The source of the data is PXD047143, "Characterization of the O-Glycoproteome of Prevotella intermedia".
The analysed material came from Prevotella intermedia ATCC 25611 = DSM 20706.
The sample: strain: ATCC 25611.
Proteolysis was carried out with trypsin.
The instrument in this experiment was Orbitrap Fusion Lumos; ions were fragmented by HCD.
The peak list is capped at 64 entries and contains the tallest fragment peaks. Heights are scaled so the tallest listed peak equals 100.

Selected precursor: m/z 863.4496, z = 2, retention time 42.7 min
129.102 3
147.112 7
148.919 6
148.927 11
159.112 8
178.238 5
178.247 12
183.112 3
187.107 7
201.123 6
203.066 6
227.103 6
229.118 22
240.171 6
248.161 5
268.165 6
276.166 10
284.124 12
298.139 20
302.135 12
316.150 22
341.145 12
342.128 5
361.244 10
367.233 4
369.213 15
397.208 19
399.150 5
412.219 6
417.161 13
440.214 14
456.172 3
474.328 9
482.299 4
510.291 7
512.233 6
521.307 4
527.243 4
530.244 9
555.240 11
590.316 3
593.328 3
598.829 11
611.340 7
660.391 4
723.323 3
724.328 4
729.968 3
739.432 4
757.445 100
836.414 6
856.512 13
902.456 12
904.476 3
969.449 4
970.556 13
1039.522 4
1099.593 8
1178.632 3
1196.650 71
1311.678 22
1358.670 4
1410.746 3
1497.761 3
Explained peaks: 129.102 y1-18, 147.112 y1, 159.112 int. SV-28, 187.107 int. SV, 201.123 a2, 203.066 int. DS, 227.103 int. PE, 229.118 b2, 248.161 y2, 284.124 int. PGE, 298.139 b3-18, 302.135 int. DSV, 316.150 b3, 341.145 int. PEN, 342.128 int. DPE, 361.244 y3, 397.208 b4-18, 417.161 int. DSVD, 440.214 int. PENV, 456.172 int. DPEN, 474.328 y4, 510.291 int. PGEIL, 512.233 b5-18, 530.244 b5, 590.316 y11-17(2+), 598.829 y11(2+), 611.340 int. PGEILT, 660.391 y6, 739.432 y7-18, 757.445 y7, 856.512 y8, 969.449 b9, 970.556 y9, 1099.593 y10, 1178.632 y11-18, 1196.650 y11, 1311.678 y12, 1410.746 y13
Top hit: IDSVDPENVPGEILTK
Confidence in the match: almost certain, 99%
Explained intensity: 76%; Bonds covered: 13 of 15; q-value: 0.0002; Observed mass: 1724.885 Da